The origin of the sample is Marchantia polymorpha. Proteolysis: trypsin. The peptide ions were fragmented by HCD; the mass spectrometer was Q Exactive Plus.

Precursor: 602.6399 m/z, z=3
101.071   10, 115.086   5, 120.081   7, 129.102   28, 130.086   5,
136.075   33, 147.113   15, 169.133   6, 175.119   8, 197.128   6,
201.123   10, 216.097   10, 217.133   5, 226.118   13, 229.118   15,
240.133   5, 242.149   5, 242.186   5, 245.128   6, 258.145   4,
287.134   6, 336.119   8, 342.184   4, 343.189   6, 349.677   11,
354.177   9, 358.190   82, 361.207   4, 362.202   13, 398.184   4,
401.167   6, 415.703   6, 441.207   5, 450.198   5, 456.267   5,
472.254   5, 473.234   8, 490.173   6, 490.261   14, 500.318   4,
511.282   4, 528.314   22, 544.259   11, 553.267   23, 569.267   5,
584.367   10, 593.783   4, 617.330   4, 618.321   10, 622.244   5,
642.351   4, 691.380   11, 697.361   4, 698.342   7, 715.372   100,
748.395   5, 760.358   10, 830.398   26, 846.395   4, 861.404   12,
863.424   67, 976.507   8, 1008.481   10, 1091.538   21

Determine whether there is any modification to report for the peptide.
No.

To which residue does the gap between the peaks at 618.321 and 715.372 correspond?
The residue matching the gap of 97.051 is proline (P), residue mass 97.053.

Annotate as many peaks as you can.
147.113 -> y1 | 362.202 -> y3 | 490.261 -> y4 | 618.321 -> y5 | 715.372 -> y6 | 358.190 -> y6^2 | 830.398 -> y7 | 415.703 -> y7^2 | 242.186 -> b2 | 528.314 -> b5 | 691.380 -> b6 | 748.395 -> b7 | 863.424 -> b8 | 976.507 -> b9 | 1091.538 -> b10 | 129.102 -> y1-H2O | 130.086 -> y1-NH3 | 258.145 -> y2-NH3 | 472.254 -> y4-H2O | 473.234 -> y4-NH3 | 697.361 -> y6-H2O | 698.342 -> y6-NH3 | 349.677 -> y6-NH3^2 | 511.282 -> b5-NH3 | 846.395 -> b8-NH3 | 500.318 -> a5 | 201.123 -> int. IS | 216.097 -> int. SQ | 226.118 -> int. PQ | 229.118 -> int. DI | 287.134 -> int. SQA | 336.119 -> int. YGD | 354.177 -> int. PQQ | 401.167 -> int. GDID | 441.207 -> int. PQQS | 450.198 -> int. SQAY | 569.267 -> int. PQQSQ | 101.071 -> imm. Q | 136.075 -> imm. Y

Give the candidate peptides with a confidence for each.
#1 KISQAYGDIDPQQSQK, 99%

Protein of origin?
RNA helicase (AXG93_1130s1780, A0A176VG96), residues 283 to 298.